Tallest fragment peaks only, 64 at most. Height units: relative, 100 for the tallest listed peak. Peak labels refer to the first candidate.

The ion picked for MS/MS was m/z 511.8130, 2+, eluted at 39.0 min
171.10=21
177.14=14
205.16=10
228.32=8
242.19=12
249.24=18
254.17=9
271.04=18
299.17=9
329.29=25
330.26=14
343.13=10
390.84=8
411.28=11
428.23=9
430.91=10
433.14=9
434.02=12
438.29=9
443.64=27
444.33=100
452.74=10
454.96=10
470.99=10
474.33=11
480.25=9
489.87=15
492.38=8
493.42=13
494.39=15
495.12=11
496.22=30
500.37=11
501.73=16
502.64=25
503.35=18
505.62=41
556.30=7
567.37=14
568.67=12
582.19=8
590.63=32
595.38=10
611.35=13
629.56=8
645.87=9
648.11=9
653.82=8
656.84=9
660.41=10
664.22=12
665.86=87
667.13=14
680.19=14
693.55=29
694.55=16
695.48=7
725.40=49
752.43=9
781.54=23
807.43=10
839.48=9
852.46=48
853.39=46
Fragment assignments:
- 171.10: b2
- 242.19: b3
- 254.17: y2
- 329.29: b4
- 428.23: b5
- 480.25: y4
- 595.38: y5
- 781.54: y7
- 852.46: y8
Top candidate: VAASVDLITK(+6.02), confident
Formula: C39[13C]6H81N11O15
Calculated monoisotopic mass: 1021.6115 Da
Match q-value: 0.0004
Taxon: Mus musculus
Observed mass: 1021.611 Da

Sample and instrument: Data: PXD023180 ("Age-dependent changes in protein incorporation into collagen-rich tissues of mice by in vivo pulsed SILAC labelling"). Sample origin: Mus musculus. Conditions of this sample: treatment: pulsed SILAC heavy lysine diet. Cleaved with trypsin. Fragmentation method: CID. The fragment scans are low resolution (about ±0.5 m/z).